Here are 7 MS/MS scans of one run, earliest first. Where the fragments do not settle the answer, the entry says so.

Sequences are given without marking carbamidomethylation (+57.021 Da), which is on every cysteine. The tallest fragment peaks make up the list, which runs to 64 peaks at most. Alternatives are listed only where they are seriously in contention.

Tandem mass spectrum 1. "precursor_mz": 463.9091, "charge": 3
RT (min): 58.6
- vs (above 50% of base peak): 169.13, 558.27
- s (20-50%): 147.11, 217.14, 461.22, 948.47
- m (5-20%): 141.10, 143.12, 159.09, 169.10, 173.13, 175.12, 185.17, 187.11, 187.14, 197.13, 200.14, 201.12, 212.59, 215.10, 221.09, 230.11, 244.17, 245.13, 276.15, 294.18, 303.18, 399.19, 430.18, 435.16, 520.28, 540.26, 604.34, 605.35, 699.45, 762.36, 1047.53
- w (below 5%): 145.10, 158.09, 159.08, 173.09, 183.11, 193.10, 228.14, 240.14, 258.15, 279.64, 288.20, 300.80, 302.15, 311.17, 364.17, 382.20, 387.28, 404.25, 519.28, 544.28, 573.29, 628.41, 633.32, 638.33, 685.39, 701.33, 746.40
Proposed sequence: LMPVSDINDKEK isolated at M+1 [high]
Peaks accounted for:
147.11  y1
217.14  a2
245.13  b2
276.15  y2
382.20  y10(3+)
404.25  y3
519.28  y4
520.28  y4 13C
633.32  y5
746.40  y6
948.47  y8
1047.53  y9

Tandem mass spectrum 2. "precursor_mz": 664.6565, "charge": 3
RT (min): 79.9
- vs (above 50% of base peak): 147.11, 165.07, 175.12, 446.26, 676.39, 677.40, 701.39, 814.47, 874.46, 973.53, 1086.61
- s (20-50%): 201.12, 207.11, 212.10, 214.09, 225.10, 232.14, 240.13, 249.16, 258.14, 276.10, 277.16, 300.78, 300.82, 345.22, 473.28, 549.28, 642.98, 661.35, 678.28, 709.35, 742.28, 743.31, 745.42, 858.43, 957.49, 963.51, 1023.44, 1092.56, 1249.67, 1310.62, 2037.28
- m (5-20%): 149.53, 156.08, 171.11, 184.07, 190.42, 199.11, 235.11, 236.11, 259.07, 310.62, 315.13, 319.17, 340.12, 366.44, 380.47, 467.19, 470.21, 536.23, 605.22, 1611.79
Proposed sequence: M[Oxidation]QEEAHYLVEAIREEK isolated at M+1 [high]
Peaks accounted for:
147.11  y1
212.10  b2-CH4SO
258.14  y2-H2O
259.07  b2-NH3
276.10  b2
467.19  internal EEAH
605.22  b5
678.28  b6-CH4SO
742.28  b6
745.42  y6
858.43  y14(2+)
874.46  y7
973.53  y8
1086.61  y9
1249.67  y10

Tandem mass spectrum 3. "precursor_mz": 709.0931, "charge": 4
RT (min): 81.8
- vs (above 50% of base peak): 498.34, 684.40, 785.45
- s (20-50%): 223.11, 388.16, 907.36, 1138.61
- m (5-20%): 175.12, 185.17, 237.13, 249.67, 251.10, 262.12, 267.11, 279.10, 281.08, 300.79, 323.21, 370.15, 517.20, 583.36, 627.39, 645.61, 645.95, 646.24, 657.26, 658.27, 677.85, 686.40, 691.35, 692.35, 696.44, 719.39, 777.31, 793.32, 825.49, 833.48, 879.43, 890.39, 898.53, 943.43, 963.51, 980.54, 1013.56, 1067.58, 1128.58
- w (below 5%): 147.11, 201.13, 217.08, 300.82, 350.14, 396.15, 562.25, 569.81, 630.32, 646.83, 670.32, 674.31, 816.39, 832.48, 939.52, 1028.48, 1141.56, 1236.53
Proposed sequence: SYHEEFNPPKEAM[Oxidation]KDDITGEPLIR isolated at M+1 [fairly high]
Peaks accounted for:
175.12  y1
223.11  a2
249.67  y4(2+)
251.10  b2
262.12  internal FN
267.11  internal HE
323.21  internal PPK
370.15  b3-H2O
388.16  b3
396.15  internal HEE
498.34  y4
517.20  b4
627.39  y5
645.61  b16(3+)
646.24  b5
670.32  internal PPKEAM[Oxidation]
684.40  y6
785.45  y7
793.32  b6
898.53  y8
907.36  b7
963.51  y17(2+)
1013.56  y9
1128.58  y10

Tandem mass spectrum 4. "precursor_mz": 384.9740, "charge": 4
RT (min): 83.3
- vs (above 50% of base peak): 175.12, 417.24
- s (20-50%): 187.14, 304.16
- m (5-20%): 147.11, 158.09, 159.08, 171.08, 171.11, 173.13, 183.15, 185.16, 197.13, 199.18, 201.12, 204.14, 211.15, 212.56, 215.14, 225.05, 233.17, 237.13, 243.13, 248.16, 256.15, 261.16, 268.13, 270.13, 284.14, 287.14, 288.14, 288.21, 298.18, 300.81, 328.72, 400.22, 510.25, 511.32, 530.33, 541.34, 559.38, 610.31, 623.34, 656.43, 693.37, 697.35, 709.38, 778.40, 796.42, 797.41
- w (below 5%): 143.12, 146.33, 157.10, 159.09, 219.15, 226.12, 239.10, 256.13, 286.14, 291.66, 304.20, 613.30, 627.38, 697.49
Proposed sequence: KHNMVVISPILER isolated at M+1 [high]
Peaks accounted for:
158.09  y1-NH3
175.12  y1
237.13  b6(3+)
256.13  b4(2+)
287.14  y2-NH3
298.18  internal ISP
304.16  y2
400.22  y3-NH3
417.24  y3
530.33  y4
610.31  b5
627.38  y5
709.38  b6

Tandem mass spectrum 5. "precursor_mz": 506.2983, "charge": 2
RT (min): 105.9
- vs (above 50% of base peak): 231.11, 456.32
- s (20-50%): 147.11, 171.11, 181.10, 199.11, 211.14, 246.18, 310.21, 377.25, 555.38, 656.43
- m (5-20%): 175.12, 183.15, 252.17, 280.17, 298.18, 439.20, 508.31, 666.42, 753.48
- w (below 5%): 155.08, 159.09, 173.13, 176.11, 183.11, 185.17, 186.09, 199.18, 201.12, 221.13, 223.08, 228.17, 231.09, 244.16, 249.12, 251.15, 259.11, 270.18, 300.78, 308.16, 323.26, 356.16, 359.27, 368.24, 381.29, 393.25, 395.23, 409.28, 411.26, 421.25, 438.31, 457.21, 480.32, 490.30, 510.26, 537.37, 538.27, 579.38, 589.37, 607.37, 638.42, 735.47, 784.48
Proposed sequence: [Glu->pyro-Glu]-EFPTVPLVK [medium]
Peaks accounted for:
147.11  y1
171.11  internal PT-CO
173.13  internal TV-CO
181.10  internal PT-H2O
183.11  internal TV-H2O
183.15  internal PL-CO
199.11  internal PT
201.12  internal TV
211.14  internal PL
228.17  y2-H2O
231.11  a2
246.18  y2
259.11  b2
280.17  internal PTV-H2O
298.18  internal PTV
310.21  internal VPL
356.16  b3
359.27  y3
368.24  y7-H2O(2+)
377.25  y7(2+)
395.23  internal PTVP
409.28  internal VPLV
411.26  internal TVPL
438.31  y4-H2O
439.20  b4-H2O
456.32  y4
457.21  b4
508.31  internal PTVPL
538.27  b5-H2O
555.38  y5
638.42  y6-H2O
656.43  y6
735.47  y7-H2O
753.48  y7

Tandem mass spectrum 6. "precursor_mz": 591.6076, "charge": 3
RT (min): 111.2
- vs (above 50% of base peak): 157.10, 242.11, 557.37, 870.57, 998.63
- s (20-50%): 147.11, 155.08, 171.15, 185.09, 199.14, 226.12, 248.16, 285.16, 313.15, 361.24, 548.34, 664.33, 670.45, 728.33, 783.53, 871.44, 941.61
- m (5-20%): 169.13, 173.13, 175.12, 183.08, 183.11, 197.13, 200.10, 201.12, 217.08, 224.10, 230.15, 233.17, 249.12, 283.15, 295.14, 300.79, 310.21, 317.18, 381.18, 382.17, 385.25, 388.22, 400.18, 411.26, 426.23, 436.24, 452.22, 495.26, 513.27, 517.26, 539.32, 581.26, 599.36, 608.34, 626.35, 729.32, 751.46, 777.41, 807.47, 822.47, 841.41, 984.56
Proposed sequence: AQSEEDLSALFEASM[Oxidation]K isolated at M+1 [fairly high]
Peaks accounted for:
147.11  y1
183.08  b2-NH3
200.10  b2
230.15  y2-CH4SO
317.18  y3-CH4SO
381.18  y3
388.22  y4-CH4SO
452.22  y4
517.26  y5-CH4SO
581.26  y5
664.33  y6-CH4SO
728.33  y6
777.41  y7-CH4SO
841.41  y7

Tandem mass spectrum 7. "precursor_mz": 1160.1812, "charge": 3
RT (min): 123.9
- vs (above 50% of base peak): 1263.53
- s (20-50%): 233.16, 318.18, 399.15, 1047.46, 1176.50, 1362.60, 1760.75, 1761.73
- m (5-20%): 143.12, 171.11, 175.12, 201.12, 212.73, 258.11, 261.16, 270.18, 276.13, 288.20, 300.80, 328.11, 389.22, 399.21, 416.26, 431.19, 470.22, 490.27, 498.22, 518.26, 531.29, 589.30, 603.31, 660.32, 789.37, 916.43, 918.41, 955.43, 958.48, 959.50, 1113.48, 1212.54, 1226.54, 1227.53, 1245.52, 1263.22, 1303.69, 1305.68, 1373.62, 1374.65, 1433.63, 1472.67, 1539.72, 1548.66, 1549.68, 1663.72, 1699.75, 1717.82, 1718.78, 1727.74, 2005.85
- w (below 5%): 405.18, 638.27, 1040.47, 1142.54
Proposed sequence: LFGAEAADQWHFVSSAPDDAVSEEEEEDQLR isolated at M+1 [high]
Peaks accounted for:
143.12  internal AV-CO
171.11  internal AV
175.12  y1
233.16  a2
258.11  internal GAE
261.16  b2
276.13  internal FGA
288.20  y2
318.18  b3
328.11  internal PDD
389.22  b4
399.15  internal APDD
405.18  internal FGAE
416.26  y3
490.27  a5
498.22  internal PDDAV
518.26  b5
531.29  y4
589.30  b6
660.32  b7
789.37  y6
918.41  y7
1047.46  y8
1142.54  b22-H2O(2+)
1176.50  y9
1226.54  b11
1245.52  y10-H2O
1263.53  y10
1362.60  y11
1373.62  b12
1433.63  y12
1472.67  b13
1548.66  y13
1663.72  y14
1699.75  b16-H2O
1717.82  b16
1760.75  y15
2005.85  y18

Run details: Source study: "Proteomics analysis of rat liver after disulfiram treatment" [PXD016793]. The biological source of the sample is Rattus norvegicus. Sample conditions: strain: Sprague-Dawley; material: liver; treatment: none (standard diet alone); dose: 0 mg/kg body weight; medium: standard diet; time: 12 weeks. The proteins had been digested by trypsin. Instrument: Q Exactive, HCD.